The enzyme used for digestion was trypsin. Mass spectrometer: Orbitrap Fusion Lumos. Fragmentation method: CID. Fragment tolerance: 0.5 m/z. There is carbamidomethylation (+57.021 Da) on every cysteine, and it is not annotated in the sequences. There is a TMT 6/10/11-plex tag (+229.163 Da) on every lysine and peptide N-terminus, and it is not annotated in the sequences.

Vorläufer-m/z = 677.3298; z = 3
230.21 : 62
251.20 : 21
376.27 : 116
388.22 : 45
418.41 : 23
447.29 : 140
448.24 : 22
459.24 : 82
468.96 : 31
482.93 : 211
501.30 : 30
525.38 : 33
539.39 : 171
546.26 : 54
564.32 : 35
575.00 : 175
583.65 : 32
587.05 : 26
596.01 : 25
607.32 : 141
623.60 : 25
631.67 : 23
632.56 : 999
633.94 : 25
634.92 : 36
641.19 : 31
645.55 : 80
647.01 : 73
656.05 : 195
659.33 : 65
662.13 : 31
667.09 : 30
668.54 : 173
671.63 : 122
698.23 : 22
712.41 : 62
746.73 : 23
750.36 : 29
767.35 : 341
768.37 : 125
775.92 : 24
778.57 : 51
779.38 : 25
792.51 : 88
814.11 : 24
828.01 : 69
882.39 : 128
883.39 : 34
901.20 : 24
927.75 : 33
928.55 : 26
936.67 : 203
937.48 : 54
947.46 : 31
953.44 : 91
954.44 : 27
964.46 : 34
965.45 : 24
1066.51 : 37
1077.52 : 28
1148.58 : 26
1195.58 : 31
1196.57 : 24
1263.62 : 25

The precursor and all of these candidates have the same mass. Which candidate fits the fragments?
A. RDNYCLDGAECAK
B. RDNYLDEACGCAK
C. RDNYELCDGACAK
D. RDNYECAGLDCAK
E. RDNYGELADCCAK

E - RDNYGELADCCAK. How many b and y ions does each candidate match? 10 for A, 10 for B, 9 for C, 11 for D and 23 for E.

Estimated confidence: 99%
Labelled peaks:
251.20: b2^2+
376.27: y1
447.29: y2
448.24: y2 iso1
482.93: b6^2+
501.30: b2
539.39: b7^2+
575.00: b8^2+
607.32: y3
632.56: b9^2+
671.63: precursor-H2O^3+
712.41: b10^2+
767.35: y4
768.37: y4 iso1
792.51: b11^2+
828.01: b12^2+
882.39: y5
883.39: y5 iso1
947.46: b6-NH3
953.44: y6
954.44: y6 iso1
964.46: b6
965.45: b6 iso1
1066.51: y7
1077.52: b7
1148.58: b8
1195.58: y8
1196.57: y8 iso1
1263.62: b9